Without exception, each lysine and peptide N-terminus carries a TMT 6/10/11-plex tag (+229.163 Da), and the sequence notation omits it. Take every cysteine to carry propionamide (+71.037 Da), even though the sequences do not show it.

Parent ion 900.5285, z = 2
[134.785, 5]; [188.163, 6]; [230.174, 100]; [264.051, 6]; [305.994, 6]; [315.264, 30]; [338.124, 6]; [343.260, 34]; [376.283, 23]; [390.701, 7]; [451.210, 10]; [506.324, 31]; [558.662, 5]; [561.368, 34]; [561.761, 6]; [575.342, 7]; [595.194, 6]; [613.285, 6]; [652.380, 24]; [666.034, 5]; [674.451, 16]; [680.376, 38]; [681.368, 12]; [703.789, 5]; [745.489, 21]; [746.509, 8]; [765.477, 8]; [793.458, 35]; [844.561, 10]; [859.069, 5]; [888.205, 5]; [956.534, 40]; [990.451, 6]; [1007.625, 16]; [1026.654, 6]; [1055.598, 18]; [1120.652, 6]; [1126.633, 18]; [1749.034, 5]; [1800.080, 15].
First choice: LYCIYVAIGQK
How sure: very high, 99%
Chemical formula: C79[13C]8H140N16[15N]2O20S; Bond coverage: 9 of 10; Measured neutral mass: 1799.042 Da; Residues the ladder does not order: G9-Q10
Explained peaks: {"230.174": "whole tag", "956.534": "b5", "680.376": "b3", "793.458": "b4", "561.368": "y3", "343.260": "b1", "506.324": "b2", "315.264": "a1", "652.380": "a3", "376.283": "y1", "745.489": "y5", "1055.598": "b6", "1126.633": "b7", "674.451": "y4", "1007.625": "y7", "1800.080": "prec", "844.561": "y6", "451.210": "internal YCI", "338.124": "internal YC"}

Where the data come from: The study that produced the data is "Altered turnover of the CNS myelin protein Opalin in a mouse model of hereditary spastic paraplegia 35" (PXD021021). The sample is from Mus musculus. The sample: material: brain myelin; mixed conditions: wild type and FA2H knockout at 6, 13 and 17 months. Proteins were cut into peptides with trypsin. The instrument used was LTQ Orbitrap Velos. The peak lists were processed by MaxQuant, which moves fragments of known charge to their 1+ m/z.